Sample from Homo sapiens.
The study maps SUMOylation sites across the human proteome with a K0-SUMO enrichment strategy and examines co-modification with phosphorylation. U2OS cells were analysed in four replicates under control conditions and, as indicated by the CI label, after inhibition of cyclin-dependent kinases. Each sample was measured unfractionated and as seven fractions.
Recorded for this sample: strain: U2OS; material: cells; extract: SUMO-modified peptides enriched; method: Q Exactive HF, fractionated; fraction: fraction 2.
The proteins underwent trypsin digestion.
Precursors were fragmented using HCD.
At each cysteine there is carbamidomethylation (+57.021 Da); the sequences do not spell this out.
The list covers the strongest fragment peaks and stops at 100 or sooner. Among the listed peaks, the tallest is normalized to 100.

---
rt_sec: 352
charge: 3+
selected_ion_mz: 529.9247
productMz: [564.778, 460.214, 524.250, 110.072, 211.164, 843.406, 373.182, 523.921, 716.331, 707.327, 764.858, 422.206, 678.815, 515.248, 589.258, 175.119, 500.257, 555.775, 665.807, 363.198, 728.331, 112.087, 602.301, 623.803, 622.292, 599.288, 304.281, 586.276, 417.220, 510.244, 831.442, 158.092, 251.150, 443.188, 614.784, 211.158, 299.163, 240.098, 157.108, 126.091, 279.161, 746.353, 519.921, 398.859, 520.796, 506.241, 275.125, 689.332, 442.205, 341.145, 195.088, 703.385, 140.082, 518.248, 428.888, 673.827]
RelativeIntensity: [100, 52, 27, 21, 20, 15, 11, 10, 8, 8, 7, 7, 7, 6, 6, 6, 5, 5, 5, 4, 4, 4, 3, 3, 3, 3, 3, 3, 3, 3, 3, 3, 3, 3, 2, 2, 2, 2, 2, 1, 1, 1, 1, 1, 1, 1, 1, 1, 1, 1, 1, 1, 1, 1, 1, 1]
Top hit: RTSN(+0.98)ERPGSGQGQGR
Confidence: very strong, 99%
Chemical formula: C60H102N26O25
Calculated monoisotopic mass: 1586.7509 Da
Error: +0.8 ppm
Share of listed intensity explained: 75%
From protein: Smad nuclear-interacting protein 1 (SNIP1, Q8TAD8)
Order taken from the database: G10-Q11
Peak identities: y1 = 175.119, y4 = 417.220, y6 = 602.301, y7 = 689.332, y8 = 746.353, y9 = 843.406, y9²⁺ = 422.206, y10²⁺ = 500.257, y11²⁺ = 564.778, y12²⁺ = 622.292, y13²⁺ = 665.807, y14²⁺ = 716.331, b4 = 460.214, b5 = 589.258, b6²⁺ = 373.182, b11²⁺ = 586.276, b12²⁺ = 614.784, b13²⁺ = 678.815, b14²⁺ = 707.327, y1-H2O = 157.108, y1-NH3 = 158.092, y11-H2O²⁺ = 555.775, b4-H2O = 442.205, b4-NH3 = 443.188, b6-NH3 = 728.331, precursor-H2O³⁺ = 523.921, precursor-NH3³⁺ = 524.250, imm(R-NH3) = 112.087